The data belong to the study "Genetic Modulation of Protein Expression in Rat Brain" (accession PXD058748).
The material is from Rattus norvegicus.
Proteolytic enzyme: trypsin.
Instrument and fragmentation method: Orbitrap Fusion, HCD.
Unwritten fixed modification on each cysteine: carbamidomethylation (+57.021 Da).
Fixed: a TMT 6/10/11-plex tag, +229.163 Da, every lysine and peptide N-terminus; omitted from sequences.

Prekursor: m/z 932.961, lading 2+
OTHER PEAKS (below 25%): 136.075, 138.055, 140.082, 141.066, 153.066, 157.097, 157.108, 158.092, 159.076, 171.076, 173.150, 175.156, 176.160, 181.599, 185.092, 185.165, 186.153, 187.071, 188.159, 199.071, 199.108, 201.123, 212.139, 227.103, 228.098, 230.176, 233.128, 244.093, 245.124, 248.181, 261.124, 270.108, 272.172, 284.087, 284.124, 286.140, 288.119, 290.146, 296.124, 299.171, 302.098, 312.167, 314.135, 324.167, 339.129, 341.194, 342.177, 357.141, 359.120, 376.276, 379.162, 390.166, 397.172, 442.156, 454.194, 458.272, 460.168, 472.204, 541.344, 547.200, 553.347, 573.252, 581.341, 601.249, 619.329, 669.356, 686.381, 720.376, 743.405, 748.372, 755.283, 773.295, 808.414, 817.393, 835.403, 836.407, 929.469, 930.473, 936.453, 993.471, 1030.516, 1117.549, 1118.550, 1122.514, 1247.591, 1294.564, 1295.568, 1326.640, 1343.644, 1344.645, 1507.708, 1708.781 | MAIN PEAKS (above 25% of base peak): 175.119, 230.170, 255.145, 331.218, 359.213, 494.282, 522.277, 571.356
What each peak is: 136.075 imm(Y); 141.066 TG-H2O internal; 157.097 SP-CO internal; 157.108 y1-H2O; 158.092 y1-NH3; 159.076 TG internal; 175.119 y1; 185.092 SP internal; 187.071 GE internal; 199.108 PE-CO internal; 227.103 PE internal; 230.170 tag ion; 233.128 YP-CO internal; 244.093 GEG internal; 255.145 y2-NH3; 261.124 YP internal; 270.108 TGE-H2O internal; 272.172 y2; 284.087 EGD-H2O internal; 286.140 GDL internal; 288.119 TGE internal; 296.124 PES-H2O internal; 302.098 EGD internal; 314.135 PES internal; 331.218 a1; 341.194 y3-H2O; 342.177 y3-NH3; 359.120 GEGD internal; 359.213 b1; 390.166 YPE internal; 458.272 y4; 472.204 PESTG internal; 494.282 a2; 522.277 b2; 553.347 y5-H2O; 571.356 y5; 601.249 PESTGE internal; 619.329 b3; 669.356 y6-NH3; 686.381 y6; 720.376 a4; 743.405 y7; 748.372 b4; 817.393 b5-H2O; 835.403 b5; 836.407 b5 M+1; 929.469 y9; 936.453 b6; 993.471 b7; 1030.516 y10; 1117.549 y11; 1122.514 b8; 1294.564 b10; 1343.644 y13
What it could be: {"EYPESTGEGDLVSPR": "almost certain, 99%"}
Modifications: only the fixed ones; Chemical formula: C77[13C]4H126N19[15N]O30; Bond coverage: 13 of 14; Species: Rattus norvegicus; Neutral mass: 1863.907 Da; Order not fixed by the main ion series: V12-S13